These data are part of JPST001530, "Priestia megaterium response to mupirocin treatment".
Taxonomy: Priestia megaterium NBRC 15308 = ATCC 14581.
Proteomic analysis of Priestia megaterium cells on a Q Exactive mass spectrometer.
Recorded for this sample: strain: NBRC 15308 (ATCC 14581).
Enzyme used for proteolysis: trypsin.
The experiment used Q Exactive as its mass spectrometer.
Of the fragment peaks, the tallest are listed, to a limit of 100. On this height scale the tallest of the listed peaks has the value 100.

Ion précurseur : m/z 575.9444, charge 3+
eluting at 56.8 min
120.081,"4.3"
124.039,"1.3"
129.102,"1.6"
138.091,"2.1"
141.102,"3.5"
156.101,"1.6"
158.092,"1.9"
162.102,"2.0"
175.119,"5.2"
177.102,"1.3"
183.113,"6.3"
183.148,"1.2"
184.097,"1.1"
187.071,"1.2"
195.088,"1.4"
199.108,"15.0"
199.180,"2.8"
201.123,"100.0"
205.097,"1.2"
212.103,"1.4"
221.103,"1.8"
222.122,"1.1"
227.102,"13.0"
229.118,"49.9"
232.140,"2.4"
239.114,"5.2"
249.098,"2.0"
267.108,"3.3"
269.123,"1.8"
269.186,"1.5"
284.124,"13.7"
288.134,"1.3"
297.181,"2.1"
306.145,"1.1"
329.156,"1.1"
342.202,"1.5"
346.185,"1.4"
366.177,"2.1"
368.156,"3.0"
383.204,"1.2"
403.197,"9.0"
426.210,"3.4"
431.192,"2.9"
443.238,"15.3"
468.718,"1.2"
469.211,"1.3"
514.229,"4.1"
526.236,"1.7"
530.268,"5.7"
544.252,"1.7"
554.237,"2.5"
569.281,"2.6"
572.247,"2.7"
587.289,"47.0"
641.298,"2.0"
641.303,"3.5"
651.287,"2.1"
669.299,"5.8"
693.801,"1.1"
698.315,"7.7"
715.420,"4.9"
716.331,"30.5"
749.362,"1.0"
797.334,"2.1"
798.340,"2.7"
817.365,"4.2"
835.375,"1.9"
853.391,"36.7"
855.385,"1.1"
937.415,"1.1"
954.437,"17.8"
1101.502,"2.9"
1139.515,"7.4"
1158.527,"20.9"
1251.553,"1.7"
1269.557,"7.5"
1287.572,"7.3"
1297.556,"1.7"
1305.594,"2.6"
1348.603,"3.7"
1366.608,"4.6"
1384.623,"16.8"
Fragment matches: 175.119 y1 +R, 232.140 y2 +G, 346.185 y3 +N, 443.238 y4 +P, 222.122 y4²⁺, 530.268 y5 +S, 587.289 y6 +G, 716.331 y7 +E, 853.391 y8 +H, 954.437 y9 +T, 1101.502 y10 +F, 1158.527 y11 +G, 1287.572 y12 +E, 1384.623 y13 +P, 749.362 y14²⁺ +L, 229.118 b2 +DL, 342.202 b3 +L, 158.092 y1-NH3, 329.156 y3-NH3, 426.210 y4-NH3, 569.281 y6-H2O, 698.315 y7-H2O, 835.375 y8-H2O, 937.415 y9-NH3, 468.718 y9-H2O²⁺, 469.211 y9-NH3²⁺, 1269.557 y12-H2O, 1366.608 y13-H2O, 201.123 a2, 177.102 internal GF-CO, 187.071 internal EG, 199.108 internal PE-CO, 205.097 internal GF, 212.103 internal PN, 221.103 internal TH-H2O, 227.102 internal PE, 239.114 internal TH, 249.098 internal HE-H2O, 267.108 internal HE, 269.123 internal PNG, 284.124 internal PEG, 288.134 internal GFT-H2O, 306.145 internal GFT, 368.156 internal THE, 431.192 internal PEGF, 669.299 internal PEGFTH, 120.081 imm. F
What it could be:
1. DLLPEGFTHEGSPNGR [high, 99%]
Monoisotopic mass: 1724.8118 Da
Precursor error: -0.3 ppm
Matched intensity: 84%
Bonds covered: 14 of 15
Observed mass: 1724.811 Da
Stretches of unproven order: D1-L2